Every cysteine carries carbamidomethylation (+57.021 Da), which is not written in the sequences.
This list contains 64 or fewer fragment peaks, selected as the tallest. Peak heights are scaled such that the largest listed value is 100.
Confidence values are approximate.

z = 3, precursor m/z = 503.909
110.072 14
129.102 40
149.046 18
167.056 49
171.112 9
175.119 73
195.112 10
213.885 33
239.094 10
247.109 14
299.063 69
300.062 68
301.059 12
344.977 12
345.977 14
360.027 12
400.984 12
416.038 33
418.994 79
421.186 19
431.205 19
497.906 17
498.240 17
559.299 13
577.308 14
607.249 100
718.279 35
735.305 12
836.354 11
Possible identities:
- EYRKPTQGEMDR (99%)
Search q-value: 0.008
From protein: Maltase (DPMN_083432, A0A9D3Y8W0)
Taxon: Dreissena polymorpha
Measured neutral mass: 1508.705 Da
Fragment matches:
175.119  y1
421.186  y3
431.205  b3-H2O
497.906  p-H2O+++
498.240  p-H2O+++ isotope
559.299  b4-H2O
577.308  b4
607.249  y5
718.279  y6-NH3
735.305  y6
836.354  y7

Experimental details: Taxon: Dreissena polymorpha. The protein sample was treated with trypsin for digestion. The mass spectrometer used for acquisition was Q Exactive HF.